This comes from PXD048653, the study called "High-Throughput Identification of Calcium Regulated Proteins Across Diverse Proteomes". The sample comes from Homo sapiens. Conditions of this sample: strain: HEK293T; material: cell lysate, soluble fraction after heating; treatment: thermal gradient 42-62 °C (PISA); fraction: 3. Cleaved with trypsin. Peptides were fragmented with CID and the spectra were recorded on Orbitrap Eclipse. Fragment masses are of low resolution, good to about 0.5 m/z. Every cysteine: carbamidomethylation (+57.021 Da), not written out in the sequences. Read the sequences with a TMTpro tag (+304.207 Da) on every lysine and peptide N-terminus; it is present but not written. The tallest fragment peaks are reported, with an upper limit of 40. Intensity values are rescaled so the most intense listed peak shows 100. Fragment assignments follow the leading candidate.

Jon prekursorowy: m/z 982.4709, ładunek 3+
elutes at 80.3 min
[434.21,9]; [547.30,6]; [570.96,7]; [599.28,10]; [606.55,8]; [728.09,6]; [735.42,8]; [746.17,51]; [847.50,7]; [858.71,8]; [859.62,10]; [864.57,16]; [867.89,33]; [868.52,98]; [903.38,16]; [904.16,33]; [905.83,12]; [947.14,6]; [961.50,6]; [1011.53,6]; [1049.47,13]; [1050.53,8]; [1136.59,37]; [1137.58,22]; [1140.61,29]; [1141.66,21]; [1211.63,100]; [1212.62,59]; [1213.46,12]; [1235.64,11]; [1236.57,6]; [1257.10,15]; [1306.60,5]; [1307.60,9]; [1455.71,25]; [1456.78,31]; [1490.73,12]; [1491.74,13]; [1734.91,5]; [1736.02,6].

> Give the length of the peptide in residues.
It contains 25 residues.

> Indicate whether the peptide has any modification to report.
Yes, it is modified: oxidation on M10.

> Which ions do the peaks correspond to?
{"434.21": "y4", "547.30": "y5", "570.96": "b7 2+", "606.55": "b3", "735.42": "b4", "746.17": "y15 2+", "864.57": "b5", "867.89": "y17 2+", "903.38": "y18 2+", "905.83": "b14 2+", "1011.53": "b6", "1049.47": "y10", "1050.53": "y10 iso1", "1136.59": "y11", "1137.58": "y11 iso1", "1140.61": "b7", "1141.66": "b7 iso1", "1211.63": "b8", "1212.62": "b8 iso1", "1235.64": "y12", "1236.57": "y12 iso1", "1306.60": "y13", "1307.60": "b22 2+", "1455.71": "b10", "1490.73": "y15", "1491.74": "y15 iso1", "1734.91": "y17", "1736.02": "y17 iso1"}

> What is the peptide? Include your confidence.
VTTEEFEAPM(ox)PSAVSGDDSQLTASR (prob. 99%)

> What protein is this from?
Biorientation of chromosomes in cell division protein 1-like 1 (BOD1L1, Q8NFC6), residues 2110 to 2134.

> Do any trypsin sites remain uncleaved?
It has none.